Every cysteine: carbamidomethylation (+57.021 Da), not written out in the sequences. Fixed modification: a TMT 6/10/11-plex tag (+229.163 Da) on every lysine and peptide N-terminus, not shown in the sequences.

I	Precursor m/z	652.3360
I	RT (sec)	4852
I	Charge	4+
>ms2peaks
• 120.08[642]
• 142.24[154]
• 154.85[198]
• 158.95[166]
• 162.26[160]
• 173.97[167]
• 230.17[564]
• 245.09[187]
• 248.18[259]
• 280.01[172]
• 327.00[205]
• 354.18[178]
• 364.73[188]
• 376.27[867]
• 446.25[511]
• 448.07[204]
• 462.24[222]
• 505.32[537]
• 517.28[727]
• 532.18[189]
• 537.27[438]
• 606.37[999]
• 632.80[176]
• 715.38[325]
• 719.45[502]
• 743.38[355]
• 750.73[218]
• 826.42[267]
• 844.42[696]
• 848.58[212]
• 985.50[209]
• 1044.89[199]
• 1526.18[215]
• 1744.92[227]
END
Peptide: SEAPETPM(+15.99)EEEAELVLTEK
Conf.: 90%
Modifications: oxidation on M8 | Molecular formula: C106[13C]8H186N22[15N]2O42S | Calculated mass: 2605.3086 Da | Precursor mass error: +2.4 ppm | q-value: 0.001 | Protein's organism: Homo sapiens | Order not fixed by the main ion series: S1-E2, P4-E5, P7-V15
Ions assigned:
* 376.27 = y1
* 505.32 = y2
* 606.37 = y3
* 719.45 = y4
* 446.25 = b2
* 517.28 = b3
* 743.38 = b5
* 844.42 = b6
* 826.42 = b6-H2O
* 715.38 = a5
* 245.09 = int. PM(+15.99)
* 230.17 = whole tag

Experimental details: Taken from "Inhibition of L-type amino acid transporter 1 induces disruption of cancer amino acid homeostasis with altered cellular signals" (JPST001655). The material is from Homo sapiens. Experimental condition: material: biliary tract cancer cells; strain: KKU-055; time: 30 min; extract: Fe(III)-IMAC phosphopeptide enrichment. Enzymatic digestion was performed using trypsin. The spectra were recorded on Q Exactive.